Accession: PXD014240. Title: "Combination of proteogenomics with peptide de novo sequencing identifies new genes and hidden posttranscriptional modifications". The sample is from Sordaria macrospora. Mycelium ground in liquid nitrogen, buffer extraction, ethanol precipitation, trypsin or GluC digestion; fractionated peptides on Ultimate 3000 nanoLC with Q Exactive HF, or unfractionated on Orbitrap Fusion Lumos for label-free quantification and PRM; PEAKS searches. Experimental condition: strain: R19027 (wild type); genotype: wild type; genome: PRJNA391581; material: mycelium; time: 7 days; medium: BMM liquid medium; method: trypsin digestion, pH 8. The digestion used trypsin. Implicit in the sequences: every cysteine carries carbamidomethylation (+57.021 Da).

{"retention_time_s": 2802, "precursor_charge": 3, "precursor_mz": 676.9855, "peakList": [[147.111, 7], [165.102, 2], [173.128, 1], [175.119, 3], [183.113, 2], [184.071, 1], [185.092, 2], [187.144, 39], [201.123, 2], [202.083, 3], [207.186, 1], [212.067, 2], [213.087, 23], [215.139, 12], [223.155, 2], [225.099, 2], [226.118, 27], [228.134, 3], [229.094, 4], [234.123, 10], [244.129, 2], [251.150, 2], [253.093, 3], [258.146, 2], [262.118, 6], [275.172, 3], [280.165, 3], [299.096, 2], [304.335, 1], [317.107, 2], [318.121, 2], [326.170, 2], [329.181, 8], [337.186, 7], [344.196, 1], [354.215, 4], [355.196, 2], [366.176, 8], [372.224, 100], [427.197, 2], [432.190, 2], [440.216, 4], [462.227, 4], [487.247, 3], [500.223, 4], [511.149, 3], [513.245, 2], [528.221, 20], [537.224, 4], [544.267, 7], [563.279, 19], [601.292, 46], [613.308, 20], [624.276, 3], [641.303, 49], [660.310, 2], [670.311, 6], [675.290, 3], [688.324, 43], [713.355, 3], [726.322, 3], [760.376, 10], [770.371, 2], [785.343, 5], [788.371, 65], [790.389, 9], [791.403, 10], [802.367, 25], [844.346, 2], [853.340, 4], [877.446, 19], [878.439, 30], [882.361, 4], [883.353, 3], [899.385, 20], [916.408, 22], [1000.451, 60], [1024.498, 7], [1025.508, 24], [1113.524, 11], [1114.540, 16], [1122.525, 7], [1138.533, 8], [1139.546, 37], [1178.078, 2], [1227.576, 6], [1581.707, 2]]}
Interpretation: FQDHIFPDINNSGGDPQK (99%)
Theoretical neutral mass: 2027.9337 Da | Bonds covered: 13 of 17 | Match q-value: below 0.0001 | Protein match: Presequence protease, mitochondrial (SMACR_03968, A0A8S9A362) | Residues: 212-229 | Organism: Sordaria macrospora | Observed mass: 2027.935 Da | Residues the ladder does not order: F1-H4, P7-D8
Assigned peaks: 147.111 = y1, 184.071 = internal NS-H2O, 185.092 = internal PD-CO, 202.083 = internal NS, 213.087 = internal PD, 223.155 = internal HI-CO, 225.099 = internal DH-CO, 226.118 = internal PQ, 228.134 = internal IN, 229.094 = internal NN, 244.129 = y4^2, 251.150 = internal HI, 253.093 = internal DH, 258.146 = y2-NH3, 275.172 = y2, 317.107 = internal SGGD, 326.170 = internal PDI, 354.215 = y3-H2O, 355.196 = y3-NH3, 366.176 = internal DHI, 372.224 = y3, 440.216 = internal PDIN, 487.247 = y4, 500.223 = a4, 513.245 = internal DHIF, 528.221 = b4, 544.267 = y5, 601.292 = y6, 613.308 = a5, 624.276 = b5-NH3, 641.303 = b5, 670.311 = y7-H2O, 688.324 = y7, 760.376 = a6, 770.371 = b6-H2O, 785.343 = y8-NH3, 788.371 = b6, 802.367 = y8, 899.385 = y9-NH3, 916.408 = y9, 1000.451 = b8, 1113.524 = b9, 1227.576 = b10